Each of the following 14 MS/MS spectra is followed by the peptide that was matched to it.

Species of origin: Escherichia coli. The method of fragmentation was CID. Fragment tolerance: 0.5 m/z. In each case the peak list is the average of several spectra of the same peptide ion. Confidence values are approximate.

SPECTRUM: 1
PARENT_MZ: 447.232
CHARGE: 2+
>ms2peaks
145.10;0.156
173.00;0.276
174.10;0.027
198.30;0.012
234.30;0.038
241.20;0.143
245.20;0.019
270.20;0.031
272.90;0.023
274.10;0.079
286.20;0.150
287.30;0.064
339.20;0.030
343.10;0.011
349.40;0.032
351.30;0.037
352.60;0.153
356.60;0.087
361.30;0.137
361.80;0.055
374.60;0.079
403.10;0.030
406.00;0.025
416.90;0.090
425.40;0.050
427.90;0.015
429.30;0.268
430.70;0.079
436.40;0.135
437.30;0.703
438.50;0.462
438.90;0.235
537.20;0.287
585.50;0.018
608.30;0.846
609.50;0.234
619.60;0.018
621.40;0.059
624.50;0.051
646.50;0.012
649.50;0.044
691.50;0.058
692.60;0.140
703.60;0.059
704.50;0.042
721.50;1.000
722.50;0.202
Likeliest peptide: TAIATSDSK
How sure: high, 99%
Fragment ions: 145.10 a2 | 173.00 b2 | 234.30 y2 | 286.20 b3 | 339.20 b4-H2O | 361.30 y7 2+ | 436.40 y4 | 537.20 y5 | 608.30 y6 | 721.50 y7 | 722.50 y7 isotope

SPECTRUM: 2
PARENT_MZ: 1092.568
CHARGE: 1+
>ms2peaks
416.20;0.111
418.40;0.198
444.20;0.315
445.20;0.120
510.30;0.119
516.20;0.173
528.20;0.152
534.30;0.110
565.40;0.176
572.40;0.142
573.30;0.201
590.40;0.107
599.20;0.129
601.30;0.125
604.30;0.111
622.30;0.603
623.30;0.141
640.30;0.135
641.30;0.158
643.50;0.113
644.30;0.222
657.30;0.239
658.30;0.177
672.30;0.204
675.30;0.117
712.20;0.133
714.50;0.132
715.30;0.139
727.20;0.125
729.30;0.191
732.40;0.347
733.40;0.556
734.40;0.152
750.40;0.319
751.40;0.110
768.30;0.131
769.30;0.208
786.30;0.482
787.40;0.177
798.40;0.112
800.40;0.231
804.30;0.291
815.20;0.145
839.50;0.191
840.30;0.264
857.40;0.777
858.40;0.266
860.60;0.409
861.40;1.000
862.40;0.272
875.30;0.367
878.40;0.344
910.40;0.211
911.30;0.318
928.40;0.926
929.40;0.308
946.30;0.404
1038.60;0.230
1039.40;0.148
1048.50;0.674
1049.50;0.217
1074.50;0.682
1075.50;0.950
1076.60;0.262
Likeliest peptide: TIQQGFEAAK
How sure: high, 99%
Fragment ions: 510.30 b5-H2O | 528.20 b5 | 604.30 y6-H2O | 622.30 y6 | 623.30 y6 isotope | 657.30 b6-H2O | 675.30 b6 | 732.40 y7-H2O | 750.40 y7 | 751.40 y7 isotope | 786.30 b7-H2O | 787.40 b7-H2O isotope | 804.30 b7 | 857.40 b8-H2O | 858.40 b8-H2O isotope | 861.40 y8-NH3 | 862.40 y8-NH3 isotope | 875.30 b8 | 878.40 y8 | 928.40 b9-H2O | 929.40 b9-H2O isotope | 946.30 b9 | 1074.50 p-H2O

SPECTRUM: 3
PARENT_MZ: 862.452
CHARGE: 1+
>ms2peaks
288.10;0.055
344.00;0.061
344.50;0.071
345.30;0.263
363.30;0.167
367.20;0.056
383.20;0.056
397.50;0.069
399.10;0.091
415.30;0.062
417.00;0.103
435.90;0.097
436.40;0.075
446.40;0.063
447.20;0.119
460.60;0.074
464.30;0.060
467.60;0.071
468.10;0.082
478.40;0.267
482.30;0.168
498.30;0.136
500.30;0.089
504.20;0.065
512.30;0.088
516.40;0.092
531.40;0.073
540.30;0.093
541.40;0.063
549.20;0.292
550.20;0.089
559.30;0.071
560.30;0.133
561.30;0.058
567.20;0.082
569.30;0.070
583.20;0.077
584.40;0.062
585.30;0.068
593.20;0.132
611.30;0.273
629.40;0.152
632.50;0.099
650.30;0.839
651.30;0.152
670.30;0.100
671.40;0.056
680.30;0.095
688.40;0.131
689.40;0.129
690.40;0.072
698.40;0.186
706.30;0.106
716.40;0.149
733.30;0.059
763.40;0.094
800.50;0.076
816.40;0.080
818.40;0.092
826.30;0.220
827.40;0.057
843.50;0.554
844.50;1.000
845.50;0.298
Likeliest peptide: VLTADESK
How sure: high, 99%
Fragment ions: 363.30 y3 | 478.40 y4 | 482.30 b5-H2O | 500.30 b5 | 549.20 y5 | 550.20 y5 isotope | 611.30 b6-H2O | 629.40 b6 | 650.30 y6 | 651.30 y6 isotope | 688.40 a7 | 698.40 b7-H2O | 716.40 b7 | 763.40 y7 | 844.50 p-H2O

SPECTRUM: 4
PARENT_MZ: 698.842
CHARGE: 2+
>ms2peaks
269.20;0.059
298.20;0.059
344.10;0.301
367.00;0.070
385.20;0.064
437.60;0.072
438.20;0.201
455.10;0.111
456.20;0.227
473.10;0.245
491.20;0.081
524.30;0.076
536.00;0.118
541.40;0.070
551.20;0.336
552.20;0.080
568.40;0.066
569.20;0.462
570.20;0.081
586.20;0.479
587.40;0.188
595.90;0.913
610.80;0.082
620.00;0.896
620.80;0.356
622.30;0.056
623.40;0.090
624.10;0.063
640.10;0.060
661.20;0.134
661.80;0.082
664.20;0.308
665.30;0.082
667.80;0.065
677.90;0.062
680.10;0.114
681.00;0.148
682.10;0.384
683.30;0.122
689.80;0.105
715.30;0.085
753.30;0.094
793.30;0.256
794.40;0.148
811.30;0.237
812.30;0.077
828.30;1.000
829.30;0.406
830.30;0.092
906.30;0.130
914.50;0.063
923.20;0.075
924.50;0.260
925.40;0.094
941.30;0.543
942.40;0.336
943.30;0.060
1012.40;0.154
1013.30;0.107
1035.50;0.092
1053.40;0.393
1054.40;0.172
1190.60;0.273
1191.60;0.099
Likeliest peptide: TGPEAILELEHMG
How sure: high, 99%
Fragment ions: 344.10 y3 | 367.00 b4-H2O | 385.20 b4 | 438.20 b5-H2O | 455.10 y4-H2O | 456.20 b5 | 473.10 y4 | 551.20 b6-H2O | 552.20 b6-H2O isotope | 569.20 b6 | 570.20 b6 isotope | 586.20 y5 | 595.90 b11 2+ | 620.00 y11 2+ | 661.20 b12 2+ | 664.20 b7-H2O | 665.30 b7-H2O isotope | 689.80 p-H2O 2+ | 715.30 y6 | 793.30 b8-H2O | 794.40 b8-H2O isotope | 811.30 b8 | 812.30 b8 isotope | 828.30 y7 | 829.30 y7 isotope | 924.50 b9 | 925.40 b9 isotope | 941.30 y8 | 942.40 y8 isotope | 1012.40 y9 | 1013.30 y9 isotope | 1035.50 b10-H2O | 1053.40 b10 | 1054.40 b10 isotope | 1190.60 b11 | 1191.60 b11 isotope

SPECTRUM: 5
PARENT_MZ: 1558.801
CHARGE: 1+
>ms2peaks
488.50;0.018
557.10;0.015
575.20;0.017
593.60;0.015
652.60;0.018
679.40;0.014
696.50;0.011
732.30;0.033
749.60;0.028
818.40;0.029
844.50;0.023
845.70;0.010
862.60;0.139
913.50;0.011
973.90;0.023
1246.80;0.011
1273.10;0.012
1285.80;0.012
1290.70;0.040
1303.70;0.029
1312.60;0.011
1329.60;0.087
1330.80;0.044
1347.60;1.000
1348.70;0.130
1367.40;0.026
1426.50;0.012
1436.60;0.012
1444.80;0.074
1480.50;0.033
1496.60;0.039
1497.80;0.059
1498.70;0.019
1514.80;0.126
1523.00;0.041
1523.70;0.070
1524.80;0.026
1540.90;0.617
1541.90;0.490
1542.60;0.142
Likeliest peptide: NPGLWELPFGTTAR
How sure: fairly high, 90%
Fragment ions: 862.60 y8 | 1290.70 y11 | 1329.60 y12-H2O | 1347.60 y12 | 1348.70 y12 isotope | 1444.80 y13 | 1540.90 p-H2O

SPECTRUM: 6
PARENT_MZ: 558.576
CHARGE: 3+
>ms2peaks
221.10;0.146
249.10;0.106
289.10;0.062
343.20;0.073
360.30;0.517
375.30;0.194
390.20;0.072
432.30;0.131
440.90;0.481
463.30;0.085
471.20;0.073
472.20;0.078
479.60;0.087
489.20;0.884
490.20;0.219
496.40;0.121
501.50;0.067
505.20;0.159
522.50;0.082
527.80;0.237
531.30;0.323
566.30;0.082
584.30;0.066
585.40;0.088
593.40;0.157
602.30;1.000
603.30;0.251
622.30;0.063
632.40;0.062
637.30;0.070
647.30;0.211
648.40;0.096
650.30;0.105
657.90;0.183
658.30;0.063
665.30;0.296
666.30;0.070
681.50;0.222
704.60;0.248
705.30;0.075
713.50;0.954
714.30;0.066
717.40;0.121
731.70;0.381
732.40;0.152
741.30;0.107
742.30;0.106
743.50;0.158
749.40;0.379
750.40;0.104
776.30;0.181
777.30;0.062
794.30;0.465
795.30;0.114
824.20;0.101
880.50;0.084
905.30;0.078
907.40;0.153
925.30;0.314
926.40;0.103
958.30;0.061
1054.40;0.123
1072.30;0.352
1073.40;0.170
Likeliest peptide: TFSDDVEMM[Oxidation]LEANR
How sure: high, 99%
Fragment ions: 221.10 a2 | 249.10 b2 | 289.10 y2 | 343.20 y3-NH3 | 360.30 y3 | 375.30 y6 2+ | 440.90 y7 2+ | 463.30 b8 2+ | 471.20 y4-H2O | 472.20 y4-NH3 | 489.20 y4 | 490.20 y4 isotope | 505.20 y8 2+ | 527.80 b9-H2O 2+ | 566.30 b5 | 593.40 b10 2+ | 602.30 y5 | 603.30 y5 isotope | 637.30 a6 | 647.30 b6-H2O | 648.40 b6-H2O isotope | 657.90 b11 2+ | 665.30 b6 | 666.30 b6 isotope | 713.50 y12 2+ | 741.30 b13-H2O 2+ | 749.40 y6 | 776.30 b7-H2O | 777.30 b7-H2O isotope | 794.30 b7 | 795.30 b7 isotope | 880.50 y7 | 925.30 b8 | 926.40 b8 isotope | 1054.40 b9-H2O | 1072.30 b9 | 1073.40 b9 isotope

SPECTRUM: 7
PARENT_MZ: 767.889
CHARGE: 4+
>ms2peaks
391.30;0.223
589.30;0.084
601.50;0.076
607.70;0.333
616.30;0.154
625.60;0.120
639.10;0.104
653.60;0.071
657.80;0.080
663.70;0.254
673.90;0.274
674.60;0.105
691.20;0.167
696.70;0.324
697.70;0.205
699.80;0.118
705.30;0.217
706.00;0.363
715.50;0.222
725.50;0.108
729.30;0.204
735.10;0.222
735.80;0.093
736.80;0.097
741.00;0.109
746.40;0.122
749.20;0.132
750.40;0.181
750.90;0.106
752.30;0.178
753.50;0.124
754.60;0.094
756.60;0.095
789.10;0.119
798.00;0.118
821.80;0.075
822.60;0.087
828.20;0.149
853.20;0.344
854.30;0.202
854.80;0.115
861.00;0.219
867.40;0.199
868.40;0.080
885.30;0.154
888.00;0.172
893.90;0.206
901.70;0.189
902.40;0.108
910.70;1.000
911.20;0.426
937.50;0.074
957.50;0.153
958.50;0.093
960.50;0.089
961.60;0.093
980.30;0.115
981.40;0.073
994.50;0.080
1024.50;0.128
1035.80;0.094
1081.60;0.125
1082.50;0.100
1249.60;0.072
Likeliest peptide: SREVVEQEYRDQGKDPATLDYVVPFK
How sure: high, 99%
Fragment ions: 391.30 y3 | 589.30 y5 | 607.70 b15 3+ | 696.70 b11 2+ | 752.30 y6 | 789.10 b13 2+ | 853.20 b14 2+ | 867.40 y7 | 868.40 y7 isotope | 910.70 b15 2+ | 957.50 b8 | 958.50 b8 isotope | 980.30 y8 | 981.40 y8 isotope | 994.50 b17 2+ or y25 3+ | 1081.60 y9 | 1082.50 y9 isotope

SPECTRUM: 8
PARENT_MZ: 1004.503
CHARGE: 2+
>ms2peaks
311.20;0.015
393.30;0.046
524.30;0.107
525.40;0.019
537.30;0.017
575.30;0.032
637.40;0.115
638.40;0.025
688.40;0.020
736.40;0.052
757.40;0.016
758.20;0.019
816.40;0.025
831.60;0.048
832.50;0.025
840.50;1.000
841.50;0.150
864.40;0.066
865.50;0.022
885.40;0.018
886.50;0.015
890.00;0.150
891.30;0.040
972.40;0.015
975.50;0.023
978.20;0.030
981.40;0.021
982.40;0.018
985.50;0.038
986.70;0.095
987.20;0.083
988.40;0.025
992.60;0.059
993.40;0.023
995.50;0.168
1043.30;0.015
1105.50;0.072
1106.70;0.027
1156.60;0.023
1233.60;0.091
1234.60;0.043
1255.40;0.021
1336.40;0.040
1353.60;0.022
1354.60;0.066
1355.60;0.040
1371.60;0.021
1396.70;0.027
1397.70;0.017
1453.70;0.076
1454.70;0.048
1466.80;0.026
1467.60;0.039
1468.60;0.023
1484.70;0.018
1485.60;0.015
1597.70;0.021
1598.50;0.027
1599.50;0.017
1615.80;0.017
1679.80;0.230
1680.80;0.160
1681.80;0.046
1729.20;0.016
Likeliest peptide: QTVPEGYQLQQVLMMSR
How sure: high, 99%
Fragment ions: 311.20 b3-H2O | 393.30 y3 | 524.30 y4 | 525.40 y4 isotope | 537.30 b5-H2O | 637.40 y5 | 638.40 y5 isotope | 736.40 y6 | 757.40 b7-H2O | 840.50 y14 2+ | 864.40 y7 | 865.50 y7 isotope | 885.40 b8-H2O | 890.00 y15 2+ | 975.50 y8-NH3 | 992.60 y8 | 993.40 y8 isotope | 995.50 p-H2O 2+ | 1105.50 y9 | 1106.70 y9 isotope | 1233.60 y10 | 1234.60 y10 isotope | 1353.60 b12-H2O | 1354.60 b12-NH3 | 1355.60 b12-NH3 isotope | 1371.60 b12 | 1396.70 y11 | 1397.70 y11 isotope | 1453.70 y12 | 1454.70 y12 isotope | 1466.80 b13-H2O | 1467.60 b13-NH3 | 1468.60 b13-NH3 isotope | 1484.70 b13 | 1485.60 b13 isotope | 1597.70 b14-H2O | 1615.80 b14 | 1679.80 y14 | 1680.80 y14 isotope

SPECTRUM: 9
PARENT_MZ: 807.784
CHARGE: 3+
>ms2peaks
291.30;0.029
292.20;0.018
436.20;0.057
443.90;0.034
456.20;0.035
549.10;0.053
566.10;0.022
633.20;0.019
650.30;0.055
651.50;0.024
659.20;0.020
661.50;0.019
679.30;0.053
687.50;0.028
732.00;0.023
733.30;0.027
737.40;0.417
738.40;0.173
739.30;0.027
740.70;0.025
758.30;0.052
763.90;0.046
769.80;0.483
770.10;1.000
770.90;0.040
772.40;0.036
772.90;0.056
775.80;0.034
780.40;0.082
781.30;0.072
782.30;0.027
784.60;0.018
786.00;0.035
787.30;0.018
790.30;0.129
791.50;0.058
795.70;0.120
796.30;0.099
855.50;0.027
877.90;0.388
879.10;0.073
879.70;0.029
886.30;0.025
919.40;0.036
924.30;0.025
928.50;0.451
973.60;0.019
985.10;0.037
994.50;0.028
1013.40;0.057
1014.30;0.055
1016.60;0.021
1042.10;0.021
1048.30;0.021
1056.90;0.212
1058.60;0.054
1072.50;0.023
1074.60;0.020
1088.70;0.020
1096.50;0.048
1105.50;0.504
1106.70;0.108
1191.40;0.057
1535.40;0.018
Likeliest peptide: NPPSGITPLPLFEGDKAALTAALK
How sure: fairly high, 90%
Fragment ions: 436.20 b5-NH3 | 443.90 y9 2+ | 566.10 b6 | 650.30 b7-NH3 | 687.50 y7 | 737.40 y22 3+ | 758.30 y8 | 770.10 y23 3+ | 772.90 y15 2+ | 877.90 y17 2+ | 928.50 y18 2+ | 985.10 y19 2+ | 1056.90 y21 2+ | 1058.60 y11 | 1105.50 y22 2+

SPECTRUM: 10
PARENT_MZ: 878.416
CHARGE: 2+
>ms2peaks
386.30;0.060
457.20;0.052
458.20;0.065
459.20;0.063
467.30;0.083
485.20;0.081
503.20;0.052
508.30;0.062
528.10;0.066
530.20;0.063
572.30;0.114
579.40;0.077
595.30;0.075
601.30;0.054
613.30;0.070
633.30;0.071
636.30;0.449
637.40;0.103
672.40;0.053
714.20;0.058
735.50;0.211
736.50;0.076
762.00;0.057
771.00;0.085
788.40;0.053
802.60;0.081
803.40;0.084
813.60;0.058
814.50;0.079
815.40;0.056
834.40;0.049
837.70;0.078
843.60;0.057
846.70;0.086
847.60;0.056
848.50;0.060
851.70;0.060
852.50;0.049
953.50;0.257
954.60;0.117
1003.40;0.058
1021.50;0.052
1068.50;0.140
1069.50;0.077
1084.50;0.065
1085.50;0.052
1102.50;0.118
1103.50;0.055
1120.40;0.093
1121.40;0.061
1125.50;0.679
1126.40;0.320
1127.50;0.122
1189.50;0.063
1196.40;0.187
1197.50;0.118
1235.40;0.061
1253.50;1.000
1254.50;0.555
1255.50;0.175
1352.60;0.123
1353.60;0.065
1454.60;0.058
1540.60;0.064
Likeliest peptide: SQSTVGAGDSMVGAM[Oxidation]TLK
How sure: high, 99%
Fragment ions: 386.30 b4-H2O | 485.20 b5-H2O | 503.20 b5 | 508.30 y4 | 579.40 y5 | 613.30 b7-H2O | 636.30 y6 | 637.40 y6 isotope | 735.50 y7 | 736.50 y7 isotope | 771.00 y16 2+ | 803.40 b9 | 848.50 y8-H2O | 953.50 y9 | 954.60 y9 isotope | 1003.40 b11-H2O | 1021.50 b11 | 1068.50 y10 | 1069.50 y10 isotope | 1102.50 b12-H2O | 1120.40 b12 | 1121.40 b12 isotope | 1125.50 y11 | 1126.40 y11 isotope | 1196.40 y12 | 1197.50 y12 isotope | 1235.40 y13-H2O | 1253.50 y13 | 1254.50 y13 isotope | 1352.60 y14 | 1353.60 y14 isotope | 1540.60 y16

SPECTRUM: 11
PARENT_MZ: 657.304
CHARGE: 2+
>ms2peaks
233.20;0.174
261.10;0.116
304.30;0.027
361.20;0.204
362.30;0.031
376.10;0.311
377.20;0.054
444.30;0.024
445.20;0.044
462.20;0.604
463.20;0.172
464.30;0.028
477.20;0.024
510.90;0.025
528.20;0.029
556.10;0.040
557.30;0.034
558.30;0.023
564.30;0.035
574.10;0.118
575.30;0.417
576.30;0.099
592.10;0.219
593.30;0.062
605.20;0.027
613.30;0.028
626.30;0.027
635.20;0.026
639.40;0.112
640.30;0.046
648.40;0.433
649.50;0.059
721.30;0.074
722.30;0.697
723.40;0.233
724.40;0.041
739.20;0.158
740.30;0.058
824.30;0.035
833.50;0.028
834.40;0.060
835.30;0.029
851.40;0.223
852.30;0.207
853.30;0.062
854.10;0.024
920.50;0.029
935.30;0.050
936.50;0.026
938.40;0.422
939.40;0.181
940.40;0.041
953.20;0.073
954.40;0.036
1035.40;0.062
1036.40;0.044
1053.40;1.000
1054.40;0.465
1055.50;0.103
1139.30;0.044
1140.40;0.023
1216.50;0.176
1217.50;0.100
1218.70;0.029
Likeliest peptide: PYDSEFITGER
How sure: high, 99%
Fragment ions: 233.20 a2 | 261.10 b2 | 361.20 y3 | 362.30 y3 isotope | 376.10 b3 | 377.20 b3 isotope | 462.20 y4 | 574.10 b5-H2O | 575.30 y5 | 576.30 y5 isotope | 592.10 b5 | 648.40 p-H2O 2+ | 721.30 b6-H2O | 722.30 y6 | 723.40 y6 isotope | 739.20 b6 | 740.30 b6 isotope | 824.30 a7 | 851.40 y7 | 920.50 y8-H2O | 935.30 b8-H2O | 938.40 y8 | 939.40 y8 isotope | 1035.40 y9-H2O | 1053.40 y9 | 1054.40 y9 isotope | 1139.30 b10 | 1140.40 b10 isotope | 1216.50 y10 | 1217.50 y10 isotope

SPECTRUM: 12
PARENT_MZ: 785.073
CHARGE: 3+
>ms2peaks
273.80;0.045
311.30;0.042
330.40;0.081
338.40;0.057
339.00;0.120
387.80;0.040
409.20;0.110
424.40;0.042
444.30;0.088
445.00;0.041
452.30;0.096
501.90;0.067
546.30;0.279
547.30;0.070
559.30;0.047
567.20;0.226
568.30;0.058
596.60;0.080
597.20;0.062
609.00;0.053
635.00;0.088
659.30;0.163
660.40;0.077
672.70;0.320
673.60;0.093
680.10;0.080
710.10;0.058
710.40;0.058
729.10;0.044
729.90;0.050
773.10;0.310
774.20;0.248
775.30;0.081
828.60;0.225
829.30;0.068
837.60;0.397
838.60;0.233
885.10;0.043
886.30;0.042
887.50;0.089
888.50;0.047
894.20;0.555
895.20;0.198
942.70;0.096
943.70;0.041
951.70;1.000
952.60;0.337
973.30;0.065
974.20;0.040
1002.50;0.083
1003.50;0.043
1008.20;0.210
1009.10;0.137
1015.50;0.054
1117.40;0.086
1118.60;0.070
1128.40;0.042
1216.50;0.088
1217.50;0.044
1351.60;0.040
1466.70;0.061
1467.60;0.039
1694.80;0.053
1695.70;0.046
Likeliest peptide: Q[Gln->pyro-Glu]NLLDIESLKVDDLDIHAYR
How sure: high, 99%
Fragment ions: 273.80 y4 2+ | 330.40 y5 2+ | 339.00 b3 | 387.80 y6 2+ | 409.20 y3 | 444.30 y7 2+ | 452.30 b4 | 501.90 y8 2+ | 546.30 y4 | 547.30 y4 isotope | 559.30 y9 2+ | 567.20 b5 | 568.30 b5 isotope | 596.60 y15 3+ | 609.00 y10 2+ | 635.00 y16 3+ | 659.30 y5 | 660.40 y5 isotope | 672.70 y11 2+ or b18 3+ | 680.10 b6 | 710.10 y18 3+ | 773.10 y13 2+ | 828.60 y14-H2O 2+ | 837.60 y14 2+ | 885.10 y15-H2O 2+ | 887.50 y7 | 888.50 y7 isotope | 894.20 y15 2+ | 942.70 y16-H2O 2+ | 951.70 y16 2+ | 1002.50 y8 | 1003.50 y8 isotope | 1008.20 y17 2+ | 1117.40 y9 | 1118.60 y9 isotope | 1216.50 y10 | 1217.50 y10 isotope | 1351.60 b12 | 1466.70 b13 | 1467.60 b13 isotope | 1694.80 b15 | 1695.70 b15 isotope

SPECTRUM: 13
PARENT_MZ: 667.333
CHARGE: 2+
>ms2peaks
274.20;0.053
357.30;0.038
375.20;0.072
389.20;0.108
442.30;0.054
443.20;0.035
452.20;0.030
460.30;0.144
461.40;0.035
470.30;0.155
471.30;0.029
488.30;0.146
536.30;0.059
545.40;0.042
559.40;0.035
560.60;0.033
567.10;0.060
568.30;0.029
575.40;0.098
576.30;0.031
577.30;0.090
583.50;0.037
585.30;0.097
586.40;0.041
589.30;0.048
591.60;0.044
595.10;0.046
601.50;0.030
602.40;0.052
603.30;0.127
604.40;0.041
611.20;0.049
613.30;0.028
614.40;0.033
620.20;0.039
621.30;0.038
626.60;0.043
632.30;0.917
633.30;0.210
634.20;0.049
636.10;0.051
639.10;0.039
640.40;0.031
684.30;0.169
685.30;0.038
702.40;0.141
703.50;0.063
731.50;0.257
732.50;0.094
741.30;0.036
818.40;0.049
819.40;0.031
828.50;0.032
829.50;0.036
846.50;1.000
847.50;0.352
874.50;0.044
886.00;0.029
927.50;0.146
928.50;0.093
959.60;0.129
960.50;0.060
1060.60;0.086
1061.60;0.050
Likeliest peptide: TGDTIDVGDATLR
How sure: high, 99%
Fragment ions: 274.20 b3 | 375.20 b4 | 389.20 y3 | 442.30 y4-H2O | 460.30 y4 | 461.40 y4 isotope | 470.30 b5-H2O | 471.30 b5-H2O isotope | 488.30 b5 | 575.40 y5 | 576.30 y5 isotope | 585.30 b6-H2O | 586.40 b6-H2O isotope | 603.30 b6 | 604.40 b6 isotope | 614.40 y6-H2O | 632.30 y6 | 633.30 y6 isotope | 684.30 b7-H2O | 685.30 b7-H2O isotope | 702.40 b7 | 703.50 b7 isotope | 731.50 y7 | 732.50 y7 isotope | 741.30 b8-H2O | 828.50 y8-H2O | 829.50 y8-NH3 | 846.50 y8 | 847.50 y8 isotope | 874.50 b9 | 927.50 b10-H2O | 928.50 b10-H2O isotope | 959.60 y9 | 960.50 y9 isotope | 1060.60 y10 | 1061.60 y10 isotope

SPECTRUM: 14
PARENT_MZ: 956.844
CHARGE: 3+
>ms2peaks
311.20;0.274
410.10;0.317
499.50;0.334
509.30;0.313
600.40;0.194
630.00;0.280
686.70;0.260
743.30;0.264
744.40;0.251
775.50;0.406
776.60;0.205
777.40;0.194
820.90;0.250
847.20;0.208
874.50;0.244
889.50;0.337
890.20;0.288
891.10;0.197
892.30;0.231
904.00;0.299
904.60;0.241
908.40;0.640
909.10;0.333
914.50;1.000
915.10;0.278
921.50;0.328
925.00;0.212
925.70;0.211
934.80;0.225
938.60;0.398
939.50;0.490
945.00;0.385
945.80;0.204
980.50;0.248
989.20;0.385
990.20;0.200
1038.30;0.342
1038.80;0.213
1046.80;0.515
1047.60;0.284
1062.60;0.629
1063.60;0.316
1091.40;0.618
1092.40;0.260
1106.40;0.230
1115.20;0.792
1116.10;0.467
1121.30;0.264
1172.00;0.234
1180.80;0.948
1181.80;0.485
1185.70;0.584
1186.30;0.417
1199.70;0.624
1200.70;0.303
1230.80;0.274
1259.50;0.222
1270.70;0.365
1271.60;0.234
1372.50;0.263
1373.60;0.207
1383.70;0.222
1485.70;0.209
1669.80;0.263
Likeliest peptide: Q[Gln->pyro-Glu]AQVVMHDQAPALIIAHSTVFEPVRK
How sure: high, 99%
Fragment ions: 311.20 b3 | 410.10 b4 | 509.30 b5 | 600.40 y10 2+ | 686.70 b13 2+ | 743.30 b14 2+ | 775.50 y6 | 776.60 y6 isotope | 874.50 y7 | 889.50 y16 2+ | 892.30 b8 | 904.00 b17 2+ | 908.40 b25 3+ | 925.00 y17 2+ | 938.60 b18-H2O 2+ | 989.20 y18 2+ | 1046.80 y19 2+ | 1062.60 y9 | 1063.60 y9 isotope | 1091.40 b10 | 1092.40 b10 isotope | 1115.20 y20 2+ | 1121.30 b21 2+ | 1180.80 y21 2+ | 1185.70 b22 2+ | 1199.70 y10 | 1200.70 y10 isotope | 1259.50 b12 | 1270.70 y11 | 1271.60 y11 isotope | 1383.70 y12 | 1485.70 b14 | 1669.80 b16